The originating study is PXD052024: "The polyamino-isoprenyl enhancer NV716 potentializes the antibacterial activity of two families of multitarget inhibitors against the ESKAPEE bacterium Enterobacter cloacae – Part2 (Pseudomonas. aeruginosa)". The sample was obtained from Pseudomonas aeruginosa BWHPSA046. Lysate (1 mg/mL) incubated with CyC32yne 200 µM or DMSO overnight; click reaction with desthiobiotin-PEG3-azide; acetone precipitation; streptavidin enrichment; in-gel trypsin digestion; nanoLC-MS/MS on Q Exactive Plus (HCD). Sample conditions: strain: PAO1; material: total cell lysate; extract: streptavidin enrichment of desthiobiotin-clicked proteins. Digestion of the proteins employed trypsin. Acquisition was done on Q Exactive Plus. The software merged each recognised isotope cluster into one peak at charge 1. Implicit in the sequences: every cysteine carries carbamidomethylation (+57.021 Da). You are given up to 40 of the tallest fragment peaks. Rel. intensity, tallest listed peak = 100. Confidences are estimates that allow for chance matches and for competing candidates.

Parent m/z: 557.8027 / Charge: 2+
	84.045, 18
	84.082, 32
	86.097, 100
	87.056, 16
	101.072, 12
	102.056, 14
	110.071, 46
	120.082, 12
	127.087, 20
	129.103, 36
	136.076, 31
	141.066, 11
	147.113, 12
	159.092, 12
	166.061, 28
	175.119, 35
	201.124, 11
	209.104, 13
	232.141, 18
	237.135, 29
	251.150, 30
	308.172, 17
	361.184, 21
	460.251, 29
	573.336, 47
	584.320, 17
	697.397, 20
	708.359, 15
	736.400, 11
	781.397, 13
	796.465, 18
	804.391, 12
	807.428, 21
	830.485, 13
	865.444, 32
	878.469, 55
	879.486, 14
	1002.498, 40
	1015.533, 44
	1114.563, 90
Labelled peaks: 175.119 (y1 +R) | 708.359 (y6) | 807.428 (y7 +V) | 878.469 (y8 +A) | 1015.533 (y9 +H) | 237.135 (b2 +VH) | 308.172 (b3 +A) | 110.071 (imm(H)) | 120.082 (imm(F))
Possible sequences: {"VHAVADFVTR": "almost certain, 98%"}
PTMs: none
Elemental formula: C50H79N15O14
Calculated mass: 1113.5931 Da
Error: -2.0 ppm
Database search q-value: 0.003
Measured neutral mass: 1113.591 Da